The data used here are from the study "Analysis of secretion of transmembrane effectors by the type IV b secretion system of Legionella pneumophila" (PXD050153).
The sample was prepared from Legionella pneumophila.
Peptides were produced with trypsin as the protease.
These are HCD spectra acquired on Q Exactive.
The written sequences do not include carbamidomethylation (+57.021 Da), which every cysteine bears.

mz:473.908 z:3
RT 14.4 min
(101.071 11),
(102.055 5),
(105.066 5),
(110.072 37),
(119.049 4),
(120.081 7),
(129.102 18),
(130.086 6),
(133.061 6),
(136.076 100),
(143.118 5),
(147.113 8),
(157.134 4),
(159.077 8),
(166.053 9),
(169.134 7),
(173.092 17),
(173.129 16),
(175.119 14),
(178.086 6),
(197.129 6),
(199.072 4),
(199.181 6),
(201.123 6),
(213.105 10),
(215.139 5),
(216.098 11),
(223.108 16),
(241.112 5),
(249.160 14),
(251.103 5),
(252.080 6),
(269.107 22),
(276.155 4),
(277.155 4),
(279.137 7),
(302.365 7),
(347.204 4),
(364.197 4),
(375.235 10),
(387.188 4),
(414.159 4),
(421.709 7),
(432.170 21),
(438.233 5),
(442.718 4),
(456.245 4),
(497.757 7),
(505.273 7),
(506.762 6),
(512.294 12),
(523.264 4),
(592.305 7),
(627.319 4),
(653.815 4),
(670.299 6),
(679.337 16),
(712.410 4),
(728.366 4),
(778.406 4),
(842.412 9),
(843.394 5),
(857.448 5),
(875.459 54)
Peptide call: IYMHPVSSGTTAR, probability 99%
Modified residues: none | Theoretical neutral mass: 1418.6976 Da | Matched intensity: 57% | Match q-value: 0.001 | Species: Legionella pneumophila | Residues whose order the peaks leave open: G9-T10, T11-A12
Peak assignments: 110.072: imm(H) | 136.076: imm(Y) | 159.077: internal GT | 169.134: internal PV-28 | 173.092: internal TA | 175.119: y1 | 197.129: internal PV | 241.112: internal MH-28 | 249.160: a2 | 269.107: internal MH | 277.155: b2 | 347.204: y3 | 432.170: internal YMH | 438.233: y9^2 | 497.757: y10-18^2 | 505.273: y5 | 506.762: y10^2 | 592.305: y6 | 653.815: y12^2 | 679.337: y7 | 778.406: y8 | 857.448: y9-18 | 875.459: y9